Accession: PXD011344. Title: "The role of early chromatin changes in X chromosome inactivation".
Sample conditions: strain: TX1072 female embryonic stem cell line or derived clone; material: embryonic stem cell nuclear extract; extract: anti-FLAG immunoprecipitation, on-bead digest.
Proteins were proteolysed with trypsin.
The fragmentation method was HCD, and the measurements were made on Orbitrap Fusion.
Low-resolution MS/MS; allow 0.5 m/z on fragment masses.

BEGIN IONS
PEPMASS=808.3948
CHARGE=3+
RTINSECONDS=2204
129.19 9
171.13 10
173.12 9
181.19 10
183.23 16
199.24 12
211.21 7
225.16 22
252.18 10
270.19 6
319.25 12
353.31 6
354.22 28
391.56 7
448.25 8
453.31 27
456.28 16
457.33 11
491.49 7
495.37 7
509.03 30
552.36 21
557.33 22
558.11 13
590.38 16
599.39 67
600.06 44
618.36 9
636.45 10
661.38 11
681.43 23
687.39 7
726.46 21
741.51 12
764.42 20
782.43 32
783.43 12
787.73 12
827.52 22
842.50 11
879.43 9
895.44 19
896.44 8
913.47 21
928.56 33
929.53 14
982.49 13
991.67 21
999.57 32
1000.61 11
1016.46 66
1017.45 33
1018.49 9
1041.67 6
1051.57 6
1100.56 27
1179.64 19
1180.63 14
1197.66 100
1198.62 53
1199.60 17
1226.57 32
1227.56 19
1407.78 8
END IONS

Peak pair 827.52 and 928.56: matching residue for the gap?
Gap 101.04: threonine (T), residue mass 101.05.

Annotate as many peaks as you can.
319.25 is y3 +TAK, 456.28 is y4 +H, 726.46 is y7 +GNV, 827.52 is y8 +T, 928.56 is y9 +T, 999.57 is y10 +A, 1197.66 is y12 +PT, 599.39 is y12++, 1407.78 is y14 +PL, 225.16 is b2 +SH, 354.22 is b3 +E, 453.31 is b4 +V, 552.36 is b5 +V, 681.43 is b6 +E, 782.43 is b7 +T, 391.56 is b7++, 913.47 is b8 +M, 1016.46 is b9 +C, 509.03 is b9++, 557.33 is b10++ +P, 1226.57 is b11 +L, 129.19 is y1-H2O, 982.49 is y10-NH3, 1179.64 is y12-H2O, 590.38 is y12-H2O++, 764.42 is b7-H2O, 895.44 is b8-H2O, 448.25 is b8-H2O++, 783.43 is b7 isotope, 896.44 is b8-H2O isotope, 929.53 is y9 isotope, 1000.61 is y10 isotope, 1017.45 is b9 isotope, 1180.63 is y12-H2O isotope, 1198.62 is y12 isotope, 1227.56 is b11 isotope

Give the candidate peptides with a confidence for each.
SHEVVETMCPLPTATTGNVHTAK [firm]

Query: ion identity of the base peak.
The signal at m/z 1197.66 is annotated y12: the last 12 residues (PTATTGNVHTAK), charge 1+.

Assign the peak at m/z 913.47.
Assignment for m/z 913.47: b8, i.e. the first 8 residues (SHEVVETM), charge 1+.

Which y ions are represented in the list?
y3, y4, y7, y8, y9, y10, y12 and y14.